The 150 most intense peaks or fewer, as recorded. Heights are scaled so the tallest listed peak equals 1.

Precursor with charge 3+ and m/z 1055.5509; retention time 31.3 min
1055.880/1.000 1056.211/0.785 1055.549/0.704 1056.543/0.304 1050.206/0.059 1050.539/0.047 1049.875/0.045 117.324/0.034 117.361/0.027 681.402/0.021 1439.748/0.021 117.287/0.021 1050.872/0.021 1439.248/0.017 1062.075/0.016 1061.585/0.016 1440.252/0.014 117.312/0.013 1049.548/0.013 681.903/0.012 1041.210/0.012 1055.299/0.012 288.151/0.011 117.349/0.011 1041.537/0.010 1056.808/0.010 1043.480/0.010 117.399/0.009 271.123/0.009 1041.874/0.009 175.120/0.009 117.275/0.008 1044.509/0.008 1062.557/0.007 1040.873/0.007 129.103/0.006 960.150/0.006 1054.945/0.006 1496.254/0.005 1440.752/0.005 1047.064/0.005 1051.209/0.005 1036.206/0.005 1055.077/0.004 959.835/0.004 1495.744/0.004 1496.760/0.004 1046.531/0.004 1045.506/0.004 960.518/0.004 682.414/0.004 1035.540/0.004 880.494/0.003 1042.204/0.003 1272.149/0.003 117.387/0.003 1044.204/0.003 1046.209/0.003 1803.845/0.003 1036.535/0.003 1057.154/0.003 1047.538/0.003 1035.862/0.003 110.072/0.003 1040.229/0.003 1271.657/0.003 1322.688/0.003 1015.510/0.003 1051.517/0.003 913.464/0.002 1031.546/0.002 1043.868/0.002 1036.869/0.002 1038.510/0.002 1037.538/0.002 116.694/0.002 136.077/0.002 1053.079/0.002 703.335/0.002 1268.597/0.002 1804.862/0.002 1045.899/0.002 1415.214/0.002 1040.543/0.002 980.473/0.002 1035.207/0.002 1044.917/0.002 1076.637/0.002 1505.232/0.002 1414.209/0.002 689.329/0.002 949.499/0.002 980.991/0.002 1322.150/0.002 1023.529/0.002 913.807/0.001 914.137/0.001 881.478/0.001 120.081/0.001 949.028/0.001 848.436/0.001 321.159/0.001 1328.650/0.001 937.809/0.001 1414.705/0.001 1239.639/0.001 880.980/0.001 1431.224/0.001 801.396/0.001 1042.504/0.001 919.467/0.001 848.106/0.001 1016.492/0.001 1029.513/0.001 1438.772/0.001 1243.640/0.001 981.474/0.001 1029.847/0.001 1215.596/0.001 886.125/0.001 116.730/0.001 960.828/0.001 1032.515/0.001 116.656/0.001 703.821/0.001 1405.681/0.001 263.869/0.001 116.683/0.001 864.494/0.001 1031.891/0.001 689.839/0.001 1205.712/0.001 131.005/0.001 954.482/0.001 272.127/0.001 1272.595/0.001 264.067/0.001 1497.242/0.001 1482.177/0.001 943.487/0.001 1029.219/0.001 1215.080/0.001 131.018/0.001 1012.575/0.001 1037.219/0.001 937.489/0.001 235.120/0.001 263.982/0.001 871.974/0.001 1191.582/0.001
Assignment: MRPHTGSFEPQHPVSDRELVQILTAYR
Match confidence: very high
Mods: none | Formula: C139H218N42O41S | Explained intensity: 89% | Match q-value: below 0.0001 | Protein match: ThiH protein (thiH, Q72AA4) | Position in protein: 260-286 | Species: Nitratidesulfovibrio vulgaris | Neutral mass: 3163.631 Da | Order taken from the database: M1-R2, P3-E9, P10-Q11, P13-V14, S15-D16, L19-V20, L23-A25
Interpreted peaks: 110.072 immonium H, 120.081 immonium F, 136.077 immonium Y, 175.120 y1, 235.120 PH internal, 271.123 b2-NH3, 272.127 b2-NH3 M+1, 288.151 b2, 321.159 y2-NH3, 681.402 y11^2+, 681.903 y11^2+ M+1, 703.335 b12^2+, 801.396 b14^2+, 864.494 y7, 871.974 y15-NH3^2+, 880.494 y15^2+, 949.028 y16^2+, 959.835 y25^3+, 980.473 b17^2+, 1043.480 b9, 1049.548 precursor-H2O^3+, 1049.875 precursor-NH3^3+, 1050.206 precursor-NH3^3+ M+1, 1050.539 precursor-NH3^3+ M+2, 1050.872 precursor-NH3^3+ M+3, 1053.079 y18-NH3^2+, 1055.549 precursor^3+, 1055.880 precursor^3+ M+1, 1056.211 precursor^3+ M+2, 1056.543 precursor^3+ M+3, 1061.585 y18^2+, 1076.637 y9, 1205.712 y10, 1215.080 b21^2+, 1268.597 b11, 1271.657 b22^2+, 1272.149 b22^2+ M+1, 1405.681 b25-NH3^2+, 1414.209 b25^2+, 1414.705 b25^2+ M+1, 1415.214 b25^2+ M+2, 1439.248 y25^2+, 1439.748 y25^2+ M+1, 1440.252 y25^2+ M+2, 1440.752 y25^2+ M+3, 1495.744 b26^2+, 1496.254 b26^2+ M+1, 1496.760 b26^2+ M+2, 1803.845 b16, 1804.862 b16 M+1

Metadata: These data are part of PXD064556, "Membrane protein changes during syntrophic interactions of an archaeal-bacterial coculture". The study covers Nitratidesulfovibrio vulgaris str. Hildenborough and Methanococcus maripaludis S2. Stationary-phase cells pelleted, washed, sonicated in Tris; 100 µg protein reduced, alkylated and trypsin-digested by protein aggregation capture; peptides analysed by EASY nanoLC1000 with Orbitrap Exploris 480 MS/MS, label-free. Sample conditions: material: whole cells; medium: CCMA medium, anaerobic, 37 °C; time: stationary phase. Peptides were generated by digestion with trypsin. The fragmentation method was HCD, and the measurements were made on Orbitrap Exploris 480.